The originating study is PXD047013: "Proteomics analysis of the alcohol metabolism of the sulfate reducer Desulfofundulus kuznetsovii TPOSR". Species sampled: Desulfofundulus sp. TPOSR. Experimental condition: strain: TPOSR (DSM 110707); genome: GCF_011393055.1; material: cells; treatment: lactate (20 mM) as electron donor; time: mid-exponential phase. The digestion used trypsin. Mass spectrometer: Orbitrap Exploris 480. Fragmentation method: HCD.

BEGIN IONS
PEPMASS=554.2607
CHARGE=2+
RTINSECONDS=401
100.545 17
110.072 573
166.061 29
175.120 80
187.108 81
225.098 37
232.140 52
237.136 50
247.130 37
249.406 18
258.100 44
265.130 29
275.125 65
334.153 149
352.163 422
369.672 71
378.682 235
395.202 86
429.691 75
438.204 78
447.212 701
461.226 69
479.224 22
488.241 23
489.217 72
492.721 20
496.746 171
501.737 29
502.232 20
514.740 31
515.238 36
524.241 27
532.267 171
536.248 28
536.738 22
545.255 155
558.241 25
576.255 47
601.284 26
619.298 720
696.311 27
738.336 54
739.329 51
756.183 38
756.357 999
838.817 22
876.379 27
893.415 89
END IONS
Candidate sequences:
#1 DVHHSHYGR | confident
Chemical formula: C47H66N18O14 | Calculated monoisotopic mass: 1106.5006 Da | Error: +5.6 ppm | Intensity explained: 92% | Order taken from the database: none
Assignments:
110.072	H immonium
175.120	y1
187.108	a2
225.098	HS internal
232.140	y2
237.136	VH internal
247.130	HH-CO internal
275.125	HH internal
334.153	b3-H2O
352.163	b3
369.672	y6-H2O++
378.682	y6++
395.202	y3
429.691	b7-H2O++
438.204	y7-H2O++
447.212	y7++
461.226	a4
489.217	b4
496.746	y8++
515.238	y4-NH3
532.267	y4
545.255	precursor-H2O++
558.241	b5-H2O
576.255	b5
601.284	y5-H2O
619.298	y5
739.329	y6-NH3
756.357	y6
876.379	b7
893.415	y7